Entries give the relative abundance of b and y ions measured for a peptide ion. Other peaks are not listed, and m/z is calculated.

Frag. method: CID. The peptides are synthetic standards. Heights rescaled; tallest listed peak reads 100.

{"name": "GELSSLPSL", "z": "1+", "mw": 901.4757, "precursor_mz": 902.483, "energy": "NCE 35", "data": [[300.155, 5, "b3"], [316.187, 12, "y3"], [387.187, 2, "b4"], [429.271, 6, "y4"], [474.219, 4, "b5"], [516.303, 4, "y5"], [587.304, 100, "b6"], [603.335, 3, "y6"], [684.356, 3, "b7"], [716.419, 4, "y7"], [771.388, 8, "b8"]]}

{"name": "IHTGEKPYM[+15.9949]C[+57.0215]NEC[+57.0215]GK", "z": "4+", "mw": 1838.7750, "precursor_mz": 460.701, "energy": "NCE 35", "data": [[147.113, 3, "y1"], [182.586, 1, "y3 2+"], [204.134, 9, "y2"], [205.113, 1, "b4 2+"], [222.790, 1, "b6 3+"], [247.107, 2, "y4 2+"], [251.150, 6, "b2"], [255.141, 1, "b7 3+"], [269.635, 5, "b5 2+"], [304.129, 3, "y5 2+"], [309.496, 2, "b8 3+"], [333.682, 12, "b6 2+"], [358.508, 100, "b9 3+"], [364.165, 59, "y3"], [382.208, 5, "b7 2+"], [384.144, 7, "y6 2+"], [409.219, 5, "b4"], [411.851, 17, "b10 3+"], [434.847, 22, "y10 3+"], [457.662, 1, "y7 2+"], [463.740, 6, "b8 2+"], [477.862, 4, "y11 3+"], [492.880, 81, "b12 3+"], [493.208, 81, "y4"], [496.869, 1, "y12 3+"], [537.258, 50, "b9 2+"], [538.262, 18, "b5"], [539.194, 8, "y8 2+"], [546.223, 21, "b13 3+"], [565.230, 6, "b14 3+"], [576.238, 9, "y14 3+"], [587.720, 4, "y9 2+"], [607.250, 12, "y5"], [617.273, 20, "b10 2+"], [651.767, 3, "y10 2+"], [666.357, 3, "b6"], [674.295, 23, "b11 2+"], [716.289, 1, "y11 2+"], [738.816, 9, "b12 2+"], [763.410, 1, "b7"], [767.281, 6, "y6"], [795.323, 1, "y13 2+"], [847.342, 1, "b14 2+"], [914.316, 1, "y7"]]}

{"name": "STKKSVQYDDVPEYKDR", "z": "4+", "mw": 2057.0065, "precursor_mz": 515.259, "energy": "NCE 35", "data": [[159.095, 1, "b3 2+"], [175.119, 7, "y1"], [189.087, 2, "b2"], [194.440, 1, "y4 3+"], [209.624, 1, "y3 2+"], [211.131, 1, "b6 3+"], [223.142, 1, "b4 2+"], [237.454, 1, "y5 3+"], [266.658, 1, "b5 2+"], [269.805, 1, "y6 3+"], [290.146, 9, "y2"], [291.156, 40, "y4 2+"], [308.171, 1, "b8 3+"], [316.192, 1, "b6 2+"], [317.182, 1, "b3"], [346.514, 4, "b9 3+"], [355.677, 2, "y5 2+"], [379.512, 1, "y9 3+"], [380.222, 2, "b7 2+"], [384.856, 1, "b10 3+"], [404.203, 58, "y6 2+"], [417.879, 1, "b11 3+"], [418.241, 12, "y3"], [433.867, 5, "y10 3+"], [445.277, 4, "b4"], [453.738, 100, "y7 2+"], [461.753, 2, "b8 2+"], [476.553, 3, "y11 3+"], [493.244, 7, "b13 3+"], [519.267, 2, "b9 2+"], [532.309, 4, "b5"], [538.586, 1, "y13 3+"], [568.765, 28, "y9 2+"], [576.780, 56, "b10 2+"], [581.285, 30, "y14 3+"], [581.304, 30, "y4"], [590.297, 4, "b15 3+"], [626.314, 17, "b11 2+"], [628.639, 6, "b16 3+"], [631.377, 5, "b6"], [650.296, 28, "y10 2+"], [657.665, 2, "y16 3+"], [674.841, 1, "b12 2+"], [710.347, 10, "y5"], [714.326, 5, "y11 2+"], [739.362, 16, "b13 2+"], [759.436, 4, "b7"], [763.860, 1, "y12 2+"], [807.376, 28, "y13 2+"], [807.400, 28, "y6"], [820.894, 1, "b14 2+"], [871.423, 2, "y14 2+"], [906.468, 1, "y7"], [922.499, 1, "b8"], [935.471, 1, "y15 2+"], [942.455, 1, "b16 2+"], [1021.495, 1, "y8"], [1037.526, 1, "b9"], [1136.522, 1, "y9"], [1152.553, 1, "b10"], [1251.622, 1, "b11"], [1299.585, 1, "y10"]]}

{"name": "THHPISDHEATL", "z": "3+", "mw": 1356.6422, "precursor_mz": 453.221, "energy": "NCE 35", "data": [[132.102, 6, "y1"], [188.590, 1, "b3 2+"], [233.150, 26, "y2"], [237.116, 1, "b4 2+"], [239.114, 23, "b2"], [293.658, 26, "b5 2+"], [304.187, 2, "y3"], [337.174, 3, "b6 2+"], [343.161, 7, "y6 2+"], [376.173, 98, "b3"], [386.677, 2, "y7 2+"], [394.688, 22, "b7 2+"], [433.229, 8, "y4"], [443.219, 1, "y8 2+"], [463.217, 16, "b8 2+"], [473.226, 3, "b4"], [491.746, 48, "y9 2+"], [527.739, 26, "b9 2+"], [560.275, 6, "y10 2+"], [563.257, 86, "b10 2+"], [570.288, 3, "y5"], [586.310, 6, "b5"], [613.781, 100, "b11 2+"], [628.805, 9, "y11 2+"], [673.342, 1, "b6"], [685.315, 2, "y6"], [772.347, 27, "y7"], [788.369, 3, "b7"], [885.431, 1, "y8"], [925.427, 1, "b8"], [982.484, 1, "y9"], [1054.470, 1, "b9"], [1125.507, 1, "b10"]]}

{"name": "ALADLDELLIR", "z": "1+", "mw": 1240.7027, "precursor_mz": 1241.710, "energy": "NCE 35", "data": [[371.193, 1, "b4"], [401.287, 2, "y3"], [484.277, 2, "b5"], [514.371, 21, "y4"], [599.304, 1, "b6"], [643.414, 84, "y5"], [728.346, 5, "b7"], [758.441, 4, "y6"], [841.430, 8, "b8"], [871.525, 100, "y7"], [954.514, 5, "b9"], [986.552, 6, "y8"], [1057.589, 6, "y9"], [1067.598, 1, "b10"], [1170.673, 1, "y10"]]}

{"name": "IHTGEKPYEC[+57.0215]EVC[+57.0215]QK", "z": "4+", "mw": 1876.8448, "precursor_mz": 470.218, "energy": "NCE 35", "data": [[138.089, 1, "y2 2+"], [147.113, 1, "y1"], [205.113, 1, "b4 2+"], [218.105, 2, "y3 2+"], [251.150, 4, "b2"], [255.141, 1, "b7 3+"], [267.639, 9, "y4 2+"], [269.635, 1, "b5 2+"], [275.171, 1, "y2"], [332.160, 1, "y5 2+"], [333.682, 4, "b6 2+"], [352.510, 5, "b9 3+"], [382.208, 1, "b7 2+"], [405.854, 17, "b10 3+"], [409.219, 2, "b4"], [412.175, 6, "y6 2+"], [435.202, 62, "y3"], [447.537, 2, "y10 3+"], [448.868, 58, "b11 3+"], [463.740, 4, "b8 2+"], [481.891, 19, "b12 3+"], [490.551, 1, "y11 3+"], [509.559, 1, "y12 3+"], [528.261, 18, "b9 2+"], [534.270, 34, "y4"], [535.234, 12, "b13 3+"], [538.262, 3, "b5"], [543.241, 1, "y13 3+"], [558.228, 1, "y8 2+"], [577.920, 3, "b14 3+"], [588.927, 1, "y14 3+"], [606.755, 1, "y9 2+"], [608.277, 20, "b10 2+"], [663.313, 12, "y5"], [666.357, 1, "b6"], [670.802, 1, "y10 2+"], [672.798, 100, "b11 2+"], [722.332, 8, "b12 2+"], [735.324, 1, "y11 2+"], [763.410, 1, "b7"], [763.834, 1, "y12 2+"], [802.348, 1, "b13 2+"], [814.358, 1, "y13 2+"], [823.344, 1, "y6"], [866.377, 1, "b14 2+"], [926.473, 1, "b8"], [1055.516, 1, "b9"]]}

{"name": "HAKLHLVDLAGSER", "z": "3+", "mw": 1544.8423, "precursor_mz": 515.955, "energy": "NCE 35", "data": [[169.103, 1, "b3 2+"], [175.119, 5, "y1"], [196.100, 1, "y3 2+"], [209.103, 14, "b2"], [225.645, 1, "b4 2+"], [260.130, 1, "y5 2+"], [294.174, 16, "b5 2+"], [304.162, 3, "y2"], [316.672, 1, "y6 2+"], [337.198, 26, "b3"], [350.716, 69, "b6 2+"], [374.185, 1, "y7 2+"], [391.194, 10, "y3"], [400.250, 100, "b7 2+"], [423.719, 2, "y8 2+"], [448.215, 71, "y4"], [450.282, 10, "b4"], [457.764, 45, "b8 2+"], [480.261, 4, "y9 2+"], [514.306, 1, "b9 2+"], [519.252, 1, "y5"], [548.791, 17, "y10 2+"], [549.825, 68, "b10 2+"], [578.335, 9, "b11 2+"], [587.341, 12, "b5"], [605.333, 5, "y11 2+"], [621.851, 3, "b12 2+"], [632.336, 43, "y6"], [669.380, 26, "y12 2+"], [686.373, 12, "b13 2+"], [700.425, 7, "b6"], [704.899, 29, "y13 2+"], [747.363, 94, "y7"], [799.494, 1, "b7"], [846.432, 48, "y8"], [914.521, 1, "b8"], [959.516, 8, "y9"], [1027.605, 1, "b9"], [1096.575, 1, "y10"], [1209.659, 1, "y11"]]}

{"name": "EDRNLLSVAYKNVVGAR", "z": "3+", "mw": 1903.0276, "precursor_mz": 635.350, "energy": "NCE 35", "data": [[201.093, 1, "b3 2+"], [245.077, 1, "b2"], [246.156, 1, "y2"], [251.161, 1, "y5 2+"], [258.114, 1, "b4 2+"], [303.178, 7, "y3"], [308.182, 1, "y6 2+"], [314.656, 1, "b5 2+"], [371.198, 1, "b6 2+"], [372.230, 5, "y7 2+"], [401.178, 2, "b3"], [402.246, 23, "y4"], [414.714, 2, "b7 2+"], [453.761, 13, "y8 2+"], [464.248, 3, "b8 2+"], [489.280, 13, "y9 2+"], [499.767, 3, "b9 2+"], [501.314, 23, "y5"], [515.221, 2, "b4"], [538.814, 16, "y10 2+"], [581.299, 2, "b10 2+"], [582.330, 11, "y11 2+"], [615.357, 100, "y6"], [628.305, 5, "b5"], [638.872, 1, "y12 2+"], [645.346, 4, "b11 2+"], [695.414, 3, "y13 2+"], [702.367, 16, "b12 2+"], [741.389, 12, "b6"], [743.452, 34, "y7"], [751.902, 11, "b13 2+"], [801.436, 3, "b14 2+"], [828.421, 14, "b7"], [830.486, 2, "y15 2+"], [865.465, 3, "b16 2+"], [906.516, 26, "y8"], [927.489, 15, "b8"], [977.553, 15, "y9"], [998.527, 31, "b9"], [1076.621, 1, "y10"], [1161.590, 23, "b10"], [1163.653, 6, "y11"], [1289.685, 2, "b11"], [1389.821, 1, "y13"]]}

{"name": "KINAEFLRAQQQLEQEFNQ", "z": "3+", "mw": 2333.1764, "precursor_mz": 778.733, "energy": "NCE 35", "data": [[242.186, 1, "b2"], [261.119, 2, "y2"], [352.192, 1, "b6 2+"], [356.229, 2, "b3"], [408.188, 4, "y3"], [427.266, 2, "b4"], [486.785, 6, "b8 2+"], [522.303, 3, "b9 2+"], [537.230, 4, "y4"], [556.309, 2, "b5"], [586.333, 5, "b10 2+"], [650.362, 12, "b11 2+"], [665.289, 12, "y5"], [703.377, 3, "b6"], [714.391, 17, "b12 2+"], [759.868, 12, "y12 2+"], [770.933, 19, "b13 2+"], [794.332, 5, "y6"], [816.410, 4, "y13 2+"], [816.461, 4, "b7"], [835.455, 41, "b14 2+"], [899.484, 39, "b15 2+"], [907.416, 5, "y7"], [964.005, 71, "b16 2+"], [972.562, 5, "b8"], [989.984, 5, "y16 2+"], [1035.474, 5, "y8"], [1037.539, 100, "b17 2+"], [1043.600, 2, "b9"], [1047.006, 3, "y17 2+"], [1094.561, 68, "b18 2+"], [1103.548, 7, "y18 2+"], [1163.533, 1, "y9"], [1171.658, 1, "b10"], [1291.591, 1, "y10"], [1299.717, 1, "b11"], [1362.628, 2, "y11"], [1427.775, 1, "b12"], [1669.902, 1, "b14"]]}

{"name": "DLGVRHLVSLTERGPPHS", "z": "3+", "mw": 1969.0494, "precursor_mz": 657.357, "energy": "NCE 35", "data": [[219.111, 1, "y4 2+"], [229.118, 3, "b2"], [243.109, 3, "y2"], [271.158, 1, "b5 2+"], [286.140, 2, "b3"], [325.672, 7, "y6 2+"], [339.688, 8, "b6 2+"], [340.162, 8, "y3"], [385.208, 2, "b4"], [390.193, 1, "y7 2+"], [396.230, 19, "b7 2+"], [437.214, 8, "y4"], [440.717, 4, "y8 2+"], [445.764, 40, "b8 2+"], [489.280, 19, "b9 2+"], [494.236, 7, "y5"], [497.259, 4, "y9 2+"], [540.775, 5, "y10 2+"], [541.309, 11, "b5"], [545.822, 7, "b10 2+"], [590.309, 12, "y11 2+"], [596.346, 18, "b11 2+"], [650.337, 3, "y6"], [678.368, 17, "b6"], [715.381, 6, "y13 2+"], [738.918, 32, "b13 2+"], [767.428, 100, "b14 2+"], [779.379, 10, "y7"], [791.452, 13, "b7"], [793.432, 10, "y14 2+"], [815.955, 34, "b15 2+"], [864.481, 31, "b16 2+"], [871.476, 21, "y16 2+"], [880.427, 23, "y8"], [890.521, 9, "b8"], [933.011, 7, "b17 2+"], [977.553, 3, "b9"], [993.511, 7, "y9"], [1080.543, 18, "y10"], [1090.637, 2, "b10"], [1179.612, 3, "y11"], [1191.684, 1, "b11"], [1292.696, 1, "y12"], [1320.727, 4, "b12"]]}

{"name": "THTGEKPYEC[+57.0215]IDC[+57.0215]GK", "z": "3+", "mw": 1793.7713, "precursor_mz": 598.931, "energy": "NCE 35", "data": [[199.095, 1, "b4 2+"], [204.134, 1, "y2"], [239.114, 19, "b2"], [240.100, 3, "y4 2+"], [340.162, 3, "b3"], [364.165, 16, "y3"], [376.657, 1, "y6 2+"], [397.183, 1, "b4"], [441.178, 1, "y7 2+"], [457.722, 1, "b8 2+"], [479.192, 4, "y4"], [522.243, 2, "b9 2+"], [526.226, 1, "b5"], [571.236, 7, "y9 2+"], [592.276, 2, "y5"], [635.284, 5, "y10 2+"], [654.321, 1, "b6"], [658.801, 1, "b11 2+"], [699.805, 1, "y11 2+"], [716.314, 10, "b12 2+"], [728.316, 42, "y12 2+"], [751.373, 1, "b7"], [752.307, 5, "y6"], [778.840, 100, "y13 2+"], [796.329, 1, "b13 2+"], [824.840, 3, "b14 2+"], [847.369, 1, "y14 2+"], [881.349, 2, "y7"], [914.437, 1, "b8"], [1043.479, 1, "b9"], [1044.412, 1, "y8"], [1141.465, 5, "y9"], [1269.560, 1, "y10"], [1316.594, 1, "b11"]]}

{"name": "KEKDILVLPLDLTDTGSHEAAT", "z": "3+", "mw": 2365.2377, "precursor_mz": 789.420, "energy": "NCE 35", "data": [[258.145, 1, "b2"], [262.140, 1, "y3"], [308.140, 1, "y6 2+"], [364.221, 1, "b6 2+"], [386.240, 1, "b3"], [387.175, 1, "y8 2+"], [391.182, 2, "y4"], [413.755, 3, "b7 2+"], [444.688, 1, "y9 2+"], [470.297, 9, "b8 2+"], [495.212, 2, "y10 2+"], [501.267, 1, "b4"], [518.824, 5, "b9 2+"], [528.241, 3, "y5"], [551.754, 1, "y11 2+"], [575.366, 8, "b10 2+"], [609.268, 2, "y12 2+"], [614.351, 5, "b5"], [615.273, 3, "y6"], [632.879, 12, "b11 2+"], [672.295, 6, "y7"], [689.421, 30, "b12 2+"], [714.336, 21, "y14 2+"], [727.435, 11, "b6"], [739.945, 34, "b13 2+"], [770.878, 40, "y15 2+"], [773.342, 12, "y8"], [797.459, 6, "b14 2+"], [820.412, 1, "y16 2+"], [826.503, 19, "b7"], [847.982, 16, "b15 2+"], [876.493, 4, "b16 2+"], [876.954, 9, "y17 2+"], [888.369, 13, "y9"], [920.009, 4, "b17 2+"], [933.496, 3, "y18 2+"], [939.587, 36, "b8"], [988.539, 9, "b18 2+"], [989.417, 14, "y10"], [1036.640, 1, "b9"], [1053.060, 19, "b19 2+"], [1088.578, 100, "b20 2+"], [1102.501, 6, "y11"], [1119.579, 4, "y21 2+"], [1124.097, 68, "b21 2+"], [1149.724, 2, "b10"], [1217.528, 4, "y12"], [1264.751, 2, "b11"], [1330.612, 1, "y13"], [1377.835, 1, "b12"], [1427.665, 6, "y14"], [1478.883, 1, "b13"], [1540.749, 1, "y15"], [1593.910, 1, "b14"], [1639.817, 1, "y16"]]}

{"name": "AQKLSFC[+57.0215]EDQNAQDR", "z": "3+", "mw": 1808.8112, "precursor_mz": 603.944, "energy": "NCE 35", "data": [[175.119, 4, "y1"], [200.103, 15, "b2"], [245.124, 1, "y4 2+"], [264.661, 1, "b5 2+"], [290.146, 22, "y2"], [302.146, 2, "y5 2+"], [328.198, 11, "b3"], [338.195, 2, "b6 2+"], [366.175, 11, "y6 2+"], [418.204, 70, "y3"], [418.210, 70, "b7 2+"], [423.689, 17, "y7 2+"], [441.282, 24, "b4"], [482.731, 17, "b8 2+"], [488.210, 9, "y8 2+"], [489.242, 68, "y4"], [528.314, 32, "b5"], [540.245, 49, "b9 2+"], [568.225, 36, "y9 2+"], [641.759, 41, "y10 2+"], [661.296, 35, "b11 2+"], [675.382, 26, "b6"], [685.276, 15, "y11 2+"], [696.814, 27, "b12 2+"], [731.343, 29, "y6"], [741.818, 35, "y12 2+"], [760.844, 16, "b13 2+"], [805.865, 100, "y13 2+"], [818.357, 20, "b14 2+"], [835.413, 14, "b7"], [846.370, 26, "y7"], [964.456, 10, "b8"], [975.413, 19, "y8"], [1079.483, 12, "b9"], [1135.443, 2, "y9"], [1207.541, 2, "b10"], [1321.584, 1, "b11"], [1392.621, 1, "b12"]]}